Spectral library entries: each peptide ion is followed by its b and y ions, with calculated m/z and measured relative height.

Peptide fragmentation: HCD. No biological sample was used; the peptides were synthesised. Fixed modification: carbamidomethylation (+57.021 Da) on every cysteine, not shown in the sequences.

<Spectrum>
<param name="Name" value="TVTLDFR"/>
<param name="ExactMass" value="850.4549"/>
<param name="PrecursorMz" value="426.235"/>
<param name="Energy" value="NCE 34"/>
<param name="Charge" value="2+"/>
<data>
<ion mz="175.12" intensity="35" ann="y1"/>
<ion mz="201.12" intensity="21" ann="b2"/>
<ion mz="322.19" intensity="100" ann="y2"/>
<ion mz="437.21" intensity="13" ann="y3"/>
<ion mz="550.30" intensity="7" ann="y4"/>
<ion mz="651.35" intensity="54" ann="y5"/>
</data>
</Spectrum>

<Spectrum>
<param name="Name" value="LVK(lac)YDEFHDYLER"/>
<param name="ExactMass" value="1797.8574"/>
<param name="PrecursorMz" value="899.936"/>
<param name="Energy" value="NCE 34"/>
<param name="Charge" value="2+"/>
<data>
<ion mz="175.12" intensity="65" ann="y1"/>
<ion mz="213.16" intensity="13" ann="b2"/>
<ion mz="413.28" intensity="52" ann="b3"/>
<ion mz="417.25" intensity="13" ann="y3"/>
<ion mz="580.31" intensity="57" ann="y4"/>
<ion mz="612.27" intensity="7" ann="y9++"/>
<ion mz="693.80" intensity="13" ann="y10++"/>
<ion mz="695.34" intensity="38" ann="y5"/>
<ion mz="793.86" intensity="52" ann="y11++"/>
<ion mz="832.39" intensity="40" ann="y6"/>
<ion mz="843.39" intensity="15" ann="y12++"/>
<ion mz="979.46" intensity="41" ann="y7"/>
<ion mz="1108.51" intensity="44" ann="y8"/>
<ion mz="1219.56" intensity="9" ann="b9"/>
<ion mz="1223.53" intensity="86" ann="y9"/>
<ion mz="1386.60" intensity="100" ann="y10"/>
<ion mz="1586.71" intensity="42" ann="y11"/>
</data>
</Spectrum>

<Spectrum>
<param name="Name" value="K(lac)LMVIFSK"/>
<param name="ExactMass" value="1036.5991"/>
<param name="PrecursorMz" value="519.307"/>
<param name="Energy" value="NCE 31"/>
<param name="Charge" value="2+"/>
<data>
<ion mz="147.11" intensity="48" ann="y1"/>
<ion mz="234.14" intensity="52" ann="y2"/>
<ion mz="297.19" intensity="11" ann="y5++"/>
<ion mz="314.21" intensity="59" ann="b2"/>
<ion mz="381.21" intensity="57" ann="y3"/>
<ion mz="445.25" intensity="31" ann="b3"/>
<ion mz="446.25" intensity="6" ann="b7++"/>
<ion mz="494.30" intensity="32" ann="y4"/>
<ion mz="544.32" intensity="13" ann="b4"/>
<ion mz="593.37" intensity="38" ann="y5"/>
<ion mz="657.40" intensity="6" ann="b5"/>
<ion mz="724.41" intensity="100" ann="y6"/>
<ion mz="837.49" intensity="29" ann="y7"/>
</data>
</Spectrum>

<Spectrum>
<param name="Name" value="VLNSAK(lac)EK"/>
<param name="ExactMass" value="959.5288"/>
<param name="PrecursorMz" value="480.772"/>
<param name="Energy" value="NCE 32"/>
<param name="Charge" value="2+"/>
<data>
<ion mz="147.11" intensity="4" ann="y1"/>
<ion mz="213.16" intensity="32" ann="b2"/>
<ion mz="276.16" intensity="6" ann="y2"/>
<ion mz="327.20" intensity="4" ann="b3"/>
<ion mz="374.70" intensity="1" ann="y6++"/>
<ion mz="414.23" intensity="1" ann="b4"/>
<ion mz="431.24" intensity="2" ann="y7++"/>
<ion mz="476.27" intensity="12" ann="y3"/>
<ion mz="485.27" intensity="1" ann="b5"/>
<ion mz="547.31" intensity="10" ann="y4"/>
<ion mz="634.34" intensity="26" ann="y5"/>
<ion mz="748.38" intensity="100" ann="y6"/>
<ion mz="814.43" intensity="1" ann="b7"/>
<ion mz="861.47" intensity="19" ann="y7"/>
</data>
</Spectrum>

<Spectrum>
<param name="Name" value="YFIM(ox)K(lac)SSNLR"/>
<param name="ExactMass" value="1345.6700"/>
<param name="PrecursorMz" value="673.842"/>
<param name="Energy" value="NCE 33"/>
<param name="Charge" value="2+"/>
<data>
<ion mz="175.12" intensity="28" ann="y1"/>
<ion mz="288.20" intensity="10" ann="y2"/>
<ion mz="311.14" intensity="91" ann="b2"/>
<ion mz="388.72" intensity="2" ann="y6++"/>
<ion mz="402.25" intensity="7" ann="y3"/>
<ion mz="424.22" intensity="15" ann="b3"/>
<ion mz="462.23" intensity="24" ann="y7++"/>
<ion mz="489.28" intensity="32" ann="y4"/>
<ion mz="518.78" intensity="14" ann="y8++"/>
<ion mz="571.26" intensity="9" ann="b4"/>
<ion mz="576.31" intensity="87" ann="y5"/>
<ion mz="592.31" intensity="2" ann="y9++"/>
<ion mz="776.43" intensity="100" ann="y6"/>
<ion mz="923.46" intensity="75" ann="y7"/>
<ion mz="1036.55" intensity="41" ann="y8"/>
<ion mz="1183.61" intensity="7" ann="y9"/>
</data>
</Spectrum>

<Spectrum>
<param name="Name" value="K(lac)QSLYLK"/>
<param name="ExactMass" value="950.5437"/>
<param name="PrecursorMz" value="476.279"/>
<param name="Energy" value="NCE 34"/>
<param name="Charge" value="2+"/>
<data>
<ion mz="147.11" intensity="90" ann="y1"/>
<ion mz="260.20" intensity="56" ann="y2"/>
<ion mz="329.18" intensity="58" ann="b2"/>
<ion mz="416.21" intensity="25" ann="b3"/>
<ion mz="423.26" intensity="33" ann="y3"/>
<ion mz="529.30" intensity="20" ann="b4"/>
<ion mz="536.34" intensity="9" ann="y4"/>
<ion mz="623.38" intensity="100" ann="y5"/>
<ion mz="692.36" intensity="6" ann="b5"/>
<ion mz="751.43" intensity="69" ann="y6"/>
</data>
</Spectrum>

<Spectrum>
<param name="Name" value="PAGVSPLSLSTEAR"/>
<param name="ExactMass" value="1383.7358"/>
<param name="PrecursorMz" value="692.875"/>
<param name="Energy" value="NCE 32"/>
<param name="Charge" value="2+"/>
<data>
<ion mz="169.10" intensity="57" ann="b2"/>
<ion mz="175.12" intensity="58" ann="y1"/>
<ion mz="226.12" intensity="78" ann="b3"/>
<ion mz="246.16" intensity="23" ann="y2"/>
<ion mz="325.19" intensity="41" ann="b4"/>
<ion mz="375.20" intensity="9" ann="y3"/>
<ion mz="412.22" intensity="72" ann="b5"/>
<ion mz="487.27" intensity="10" ann="y9++"/>
<ion mz="509.27" intensity="6" ann="b6"/>
<ion mz="530.79" intensity="12" ann="y10++"/>
<ion mz="563.28" intensity="18" ann="y5"/>
<ion mz="622.36" intensity="3" ann="b7"/>
<ion mz="676.36" intensity="22" ann="y6"/>
<ion mz="709.39" intensity="3" ann="b8"/>
<ion mz="763.39" intensity="32" ann="y7"/>
<ion mz="876.48" intensity="20" ann="y8"/>
<ion mz="973.53" intensity="100" ann="y9"/>
<ion mz="1060.56" intensity="94" ann="y10"/>
<ion mz="1139.59" intensity="1" ann="b12"/>
<ion mz="1159.63" intensity="8" ann="y11"/>
<ion mz="1216.65" intensity="29" ann="y12"/>
<ion mz="1287.69" intensity="22" ann="y13"/>
</data>
</Spectrum>

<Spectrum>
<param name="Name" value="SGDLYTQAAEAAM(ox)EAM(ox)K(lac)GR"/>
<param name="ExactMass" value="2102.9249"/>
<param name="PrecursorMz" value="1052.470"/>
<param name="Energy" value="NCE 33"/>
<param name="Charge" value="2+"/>
<data>
<ion mz="175.12" intensity="97" ann="y1"/>
<ion mz="232.14" intensity="29" ann="y2"/>
<ion mz="260.09" intensity="100" ann="b3"/>
<ion mz="373.17" intensity="62" ann="b4"/>
<ion mz="997.44" intensity="40" ann="y8"/>
<ion mz="1197.52" intensity="39" ann="y10"/>
<ion mz="1268.56" intensity="39" ann="y11"/>
<ion mz="1339.60" intensity="50" ann="y12"/>
</data>
</Spectrum>

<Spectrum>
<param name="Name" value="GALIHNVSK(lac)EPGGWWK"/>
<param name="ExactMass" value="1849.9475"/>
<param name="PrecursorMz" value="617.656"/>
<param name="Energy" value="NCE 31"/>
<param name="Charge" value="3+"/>
<data>
<ion mz="129.07" intensity="13" ann="b2"/>
<ion mz="147.11" intensity="40" ann="y1"/>
<ion mz="242.15" intensity="16" ann="b3"/>
<ion mz="333.19" intensity="17" ann="y2"/>
<ion mz="353.21" intensity="1" ann="b7++"/>
<ion mz="355.23" intensity="4" ann="b4"/>
<ion mz="365.69" intensity="67" ann="y6++"/>
<ion mz="430.21" intensity="1" ann="y7++"/>
<ion mz="492.29" intensity="10" ann="b5"/>
<ion mz="519.27" intensity="2" ann="y3"/>
<ion mz="530.27" intensity="7" ann="y8++"/>
<ion mz="576.29" intensity="8" ann="y4"/>
<ion mz="606.34" intensity="13" ann="b6"/>
<ion mz="609.83" intensity="10" ann="b11++"/>
<ion mz="633.31" intensity="13" ann="y5"/>
<ion mz="638.34" intensity="3" ann="b12++"/>
<ion mz="705.40" intensity="25" ann="b7"/>
<ion mz="730.37" intensity="100" ann="y6"/>
<ion mz="792.44" intensity="14" ann="b8"/>
<ion mz="859.41" intensity="8" ann="y7"/>
<ion mz="861.95" intensity="3" ann="y14++"/>
<ion mz="992.55" intensity="6" ann="b9"/>
<ion mz="1059.53" intensity="9" ann="y8"/>
<ion mz="1121.59" intensity="12" ann="b10"/>
<ion mz="1146.56" intensity="2" ann="y9"/>
<ion mz="1332.69" intensity="4" ann="b13"/>
<ion mz="1359.67" intensity="2" ann="y11"/>
<ion mz="1496.73" intensity="1" ann="y12"/>
</data>
</Spectrum>

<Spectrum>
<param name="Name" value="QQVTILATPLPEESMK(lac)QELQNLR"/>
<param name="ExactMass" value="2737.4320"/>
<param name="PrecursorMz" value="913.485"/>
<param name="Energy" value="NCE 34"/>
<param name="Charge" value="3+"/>
<data>
<ion mz="175.12" intensity="81" ann="y1"/>
<ion mz="257.12" intensity="24" ann="b2"/>
<ion mz="288.20" intensity="41" ann="y2"/>
<ion mz="356.19" intensity="20" ann="b3"/>
<ion mz="402.25" intensity="48" ann="y3"/>
<ion mz="457.24" intensity="11" ann="b4"/>
<ion mz="530.30" intensity="68" ann="y4"/>
<ion mz="570.32" intensity="18" ann="b5"/>
<ion mz="643.39" intensity="44" ann="y5"/>
<ion mz="683.41" intensity="12" ann="b6"/>
<ion mz="754.45" intensity="16" ann="b7"/>
<ion mz="772.43" intensity="59" ann="y6"/>
<ion mz="837.41" intensity="29" ann="y13++"/>
<ion mz="855.49" intensity="11" ann="b8"/>
<ion mz="900.49" intensity="100" ann="y7"/>
<ion mz="1048.53" intensity="86" ann="b18++"/>
<ion mz="1100.61" intensity="82" ann="y8"/>
<ion mz="1169.10" intensity="11" ann="b20++"/>
<ion mz="1231.65" intensity="32" ann="y9"/>
<ion mz="1318.68" intensity="53" ann="y10"/>
<ion mz="1447.72" intensity="35" ann="y11"/>
<ion mz="1576.76" intensity="25" ann="y12"/>
<ion mz="1673.82" intensity="70" ann="y13"/>
<ion mz="1883.95" intensity="9" ann="y15"/>
</data>
</Spectrum>

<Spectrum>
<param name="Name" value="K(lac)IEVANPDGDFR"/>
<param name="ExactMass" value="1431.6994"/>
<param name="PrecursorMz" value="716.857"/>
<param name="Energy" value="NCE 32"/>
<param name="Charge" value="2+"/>
<data>
<ion mz="175.12" intensity="88" ann="y1"/>
<ion mz="314.21" intensity="63" ann="b2"/>
<ion mz="322.19" intensity="85" ann="y2"/>
<ion mz="437.21" intensity="4" ann="y3"/>
<ion mz="443.25" intensity="86" ann="b3"/>
<ion mz="494.24" intensity="39" ann="y4"/>
<ion mz="542.32" intensity="12" ann="b4"/>
<ion mz="613.36" intensity="32" ann="b5"/>
<ion mz="706.32" intensity="58" ann="y6"/>
<ion mz="727.40" intensity="4" ann="b6"/>
<ion mz="820.36" intensity="38" ann="y7"/>
<ion mz="891.40" intensity="100" ann="y8"/>
<ion mz="990.46" intensity="53" ann="y9"/>
<ion mz="1119.51" intensity="81" ann="y10"/>
<ion mz="1232.59" intensity="8" ann="y11"/>
</data>
</Spectrum>

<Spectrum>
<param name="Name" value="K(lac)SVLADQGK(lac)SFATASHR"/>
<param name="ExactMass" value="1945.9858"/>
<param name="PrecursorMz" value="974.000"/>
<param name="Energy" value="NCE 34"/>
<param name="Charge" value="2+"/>
<data>
<ion mz="175.12" intensity="30" ann="y1"/>
<ion mz="288.16" intensity="42" ann="b2"/>
<ion mz="312.18" intensity="14" ann="y2"/>
<ion mz="387.22" intensity="100" ann="b3"/>
<ion mz="399.21" intensity="23" ann="y3"/>
<ion mz="470.25" intensity="23" ann="y4"/>
<ion mz="500.31" intensity="14" ann="b4"/>
<ion mz="571.29" intensity="33" ann="y5"/>
<ion mz="571.34" intensity="5" ann="b5"/>
<ion mz="642.33" intensity="28" ann="y6"/>
<ion mz="686.37" intensity="5" ann="b6"/>
<ion mz="688.83" intensity="2" ann="y12++"/>
<ion mz="724.35" intensity="4" ann="y13++"/>
<ion mz="780.89" intensity="5" ann="y14++"/>
<ion mz="789.40" intensity="25" ann="y7"/>
<ion mz="830.43" intensity="5" ann="y15++"/>
<ion mz="871.45" intensity="2" ann="b8"/>
<ion mz="876.43" intensity="59" ann="y8"/>
<ion mz="1071.57" intensity="3" ann="b9"/>
<ion mz="1076.55" intensity="17" ann="y9"/>
<ion mz="1133.57" intensity="67" ann="y10"/>
<ion mz="1261.63" intensity="60" ann="y11"/>
<ion mz="1376.66" intensity="71" ann="y12"/>
<ion mz="1447.69" intensity="71" ann="y13"/>
<ion mz="1560.78" intensity="33" ann="y14"/>
<ion mz="1659.84" intensity="9" ann="y15"/>
</data>
</Spectrum>

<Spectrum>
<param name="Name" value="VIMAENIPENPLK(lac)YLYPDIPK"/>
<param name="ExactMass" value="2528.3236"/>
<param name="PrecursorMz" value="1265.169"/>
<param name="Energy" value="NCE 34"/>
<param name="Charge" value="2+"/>
<data>
<ion mz="147.11" intensity="37" ann="y1"/>
<ion mz="213.16" intensity="52" ann="b2"/>
<ion mz="244.17" intensity="100" ann="y2"/>
<ion mz="344.20" intensity="36" ann="b3"/>
<ion mz="357.25" intensity="14" ann="y3"/>
<ion mz="415.24" intensity="18" ann="b4"/>
<ion mz="544.28" intensity="11" ann="b5"/>
<ion mz="569.33" intensity="98" ann="y5"/>
<ion mz="658.32" intensity="20" ann="b6"/>
<ion mz="771.41" intensity="15" ann="b7"/>
<ion mz="845.48" intensity="12" ann="y7"/>
<ion mz="1008.54" intensity="22" ann="y8"/>
<ion mz="1758.93" intensity="35" ann="y14"/>
</data>
</Spectrum>